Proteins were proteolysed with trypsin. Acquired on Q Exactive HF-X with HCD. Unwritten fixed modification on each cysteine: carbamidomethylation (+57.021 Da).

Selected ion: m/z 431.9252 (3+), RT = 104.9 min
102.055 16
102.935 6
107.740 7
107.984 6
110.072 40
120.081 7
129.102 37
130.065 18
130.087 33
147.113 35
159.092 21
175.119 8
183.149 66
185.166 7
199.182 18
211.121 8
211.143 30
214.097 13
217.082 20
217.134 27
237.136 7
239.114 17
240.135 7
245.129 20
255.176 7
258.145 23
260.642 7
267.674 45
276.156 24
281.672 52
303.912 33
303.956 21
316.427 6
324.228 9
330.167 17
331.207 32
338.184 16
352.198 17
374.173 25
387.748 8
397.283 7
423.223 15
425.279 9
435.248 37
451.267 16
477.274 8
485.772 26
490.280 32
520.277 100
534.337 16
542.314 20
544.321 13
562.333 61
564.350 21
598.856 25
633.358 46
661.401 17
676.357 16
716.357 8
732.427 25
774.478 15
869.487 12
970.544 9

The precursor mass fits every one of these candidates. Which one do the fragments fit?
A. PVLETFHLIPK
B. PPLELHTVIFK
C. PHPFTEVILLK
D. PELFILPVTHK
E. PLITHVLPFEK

E, i.e. PLITHVLPFEK. Matches among the b and y ions: 2 for A, 2 for B, 2 for C, 3 for D and 21 for E.

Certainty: secure
Interpreted peaks: y1 = 147.113, y2 = 276.156, y3 = 423.223, y4 = 520.277, y4^2 = 260.642, y5 = 633.358, y6 = 732.427, y7 = 869.487, y7^2 = 435.248, y8 = 970.544, y8^2 = 485.772, y9^2 = 542.314, y10^2 = 598.856, b2 = 211.143, b3 = 324.228, b4 = 425.279, b5 = 562.333, b5^2 = 281.672, b6 = 661.401, b6^2 = 331.207, b7^2 = 387.748, y1-18 = 129.102, y1-17 = 130.087, y2-18 = 258.145, b5-18 = 544.321, a2 = 183.149, a4 = 397.283, a5 = 534.337, int(TH-28) = 211.121, int(PF-28) = 217.134, int(HV) = 237.136, int(TH) = 239.114, int(PF) = 245.129, int(THV) = 338.184, int(ITH) = 352.198, int(PFE) = 374.173, int(ITHV) = 451.267, immonium E = 102.055, immonium H = 110.072, immonium F = 120.081